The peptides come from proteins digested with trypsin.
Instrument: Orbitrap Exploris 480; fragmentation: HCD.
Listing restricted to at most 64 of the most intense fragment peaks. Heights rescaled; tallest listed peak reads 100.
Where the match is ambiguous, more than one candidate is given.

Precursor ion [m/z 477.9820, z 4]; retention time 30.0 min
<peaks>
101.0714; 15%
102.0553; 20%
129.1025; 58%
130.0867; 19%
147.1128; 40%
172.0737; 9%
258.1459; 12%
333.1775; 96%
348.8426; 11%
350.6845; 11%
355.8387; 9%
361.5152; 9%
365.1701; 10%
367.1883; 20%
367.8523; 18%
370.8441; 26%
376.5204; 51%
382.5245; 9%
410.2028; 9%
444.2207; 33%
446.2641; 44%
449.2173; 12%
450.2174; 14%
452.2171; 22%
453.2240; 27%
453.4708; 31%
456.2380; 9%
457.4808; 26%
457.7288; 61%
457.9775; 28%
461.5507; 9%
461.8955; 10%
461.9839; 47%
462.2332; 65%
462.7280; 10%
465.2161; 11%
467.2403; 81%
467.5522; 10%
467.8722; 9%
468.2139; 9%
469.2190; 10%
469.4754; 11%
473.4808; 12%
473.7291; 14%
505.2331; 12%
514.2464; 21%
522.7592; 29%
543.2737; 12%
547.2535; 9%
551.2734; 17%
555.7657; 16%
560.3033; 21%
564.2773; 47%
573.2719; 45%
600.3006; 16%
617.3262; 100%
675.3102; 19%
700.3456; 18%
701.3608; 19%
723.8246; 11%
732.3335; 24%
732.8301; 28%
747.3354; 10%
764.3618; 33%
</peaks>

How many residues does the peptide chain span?
17 residues long.

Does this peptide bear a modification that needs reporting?
Yes, the peptide has oxidation on M11.

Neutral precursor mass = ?
It comes to 1907.899 Da, via (m/z − 1.00728) × 4.

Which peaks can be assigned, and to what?
y1 +K at 147.1128, y3 +GE at 333.1775, y4 +I at 446.2641, y5 +N at 560.3033, y6 +G at 617.3262, y7 +M[Oxidation] at 764.3618, b4 at 444.2207, b6 +EK at 701.3608, b9^2+ +TNQ at 522.7592, b9^3+ at 348.8426, b10^3+ +T at 382.5245, b12^2+ +M[Oxidation]G at 675.3102, b13^2+ +N at 732.3335, y1-18 at 129.1025, y1-17 at 130.0867, y2-18 at 258.1459, y5-17 at 543.2737, y6-17 at 600.3006, y7-17 at 747.3354, b8-17^2+ at 450.2174, b9-17^2+ at 514.2464, b10-18^2+ at 564.2773, b13-17^2+ at 723.8246, precursor-64^4+ at 461.9839, precursor-18^4+ at 473.4808, precursor-17^4+ at 473.7291, int(GN) at 172.0737, Q immonium at 101.0714, E immonium at 102.0553, precursor-64^4+ M+1 at 462.2332, b13^2+ M+1 at 732.8301

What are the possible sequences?
  GRTEEKTNQTM[Oxidation]GNIGEK, probability 99%